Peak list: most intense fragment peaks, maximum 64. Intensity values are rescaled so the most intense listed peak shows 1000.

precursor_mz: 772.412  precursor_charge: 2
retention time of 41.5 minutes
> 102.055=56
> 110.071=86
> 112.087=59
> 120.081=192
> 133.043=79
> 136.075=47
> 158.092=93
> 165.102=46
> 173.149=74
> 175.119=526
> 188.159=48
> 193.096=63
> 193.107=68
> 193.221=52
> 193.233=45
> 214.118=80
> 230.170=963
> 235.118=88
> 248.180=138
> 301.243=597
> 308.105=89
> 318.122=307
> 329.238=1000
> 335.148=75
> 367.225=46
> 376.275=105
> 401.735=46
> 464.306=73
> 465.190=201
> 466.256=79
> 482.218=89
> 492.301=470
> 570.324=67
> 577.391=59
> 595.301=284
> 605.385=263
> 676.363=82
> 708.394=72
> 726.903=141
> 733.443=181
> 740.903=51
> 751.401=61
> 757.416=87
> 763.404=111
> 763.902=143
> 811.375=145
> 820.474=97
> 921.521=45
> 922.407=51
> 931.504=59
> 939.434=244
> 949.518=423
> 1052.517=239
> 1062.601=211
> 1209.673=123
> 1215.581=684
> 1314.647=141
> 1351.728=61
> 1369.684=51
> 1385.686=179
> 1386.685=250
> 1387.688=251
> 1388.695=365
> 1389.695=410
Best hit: (tmt)-VYIQSEIFC(cam)R (prob. 99%)
Mods: a TMT 6/10/11-plex tag on the N-terminus and carbamidomethylation on C9; Cleavages seen: 9 of 9; Stretches of unproven order: none
Peak labels: 175.119 is y1 | 335.148 is y2 | 482.218 is y3 | 595.301 is y4 | 811.375 is y6 | 939.434 is y7 | 1052.517 is y8 | 1215.581 is y9 | 329.238 is b1 | 492.301 is b2 | 605.385 is b3 | 733.443 is b4 | 820.474 is b5 | 949.518 is b6 | 1062.601 is b7 | 1209.673 is b8 | 158.092 is y1-NH3 | 318.122 is y2-NH3 | 465.190 is y3-NH3 | 922.407 is y7-NH3 | 931.504 is b6-H2O | 301.243 is a1 | 464.306 is a2 | 577.391 is a3 | 921.521 is a6 | 763.404 is precursor-H2O++ | 763.902 is precursor-NH3++ | 308.105 is internal-FC(cam) | 102.055 is imm(E) | 112.087 is imm(R-NH3) | 120.081 is imm(F) | 133.043 is imm(C(cam)) | 136.075 is imm(Y) | 230.170 is intact tag

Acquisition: Biological source: Oceanidesulfovibrio marinus. Protein digestion was performed with trypsin. Which instrument and fragmentation? Q Exactive Plus and HCD.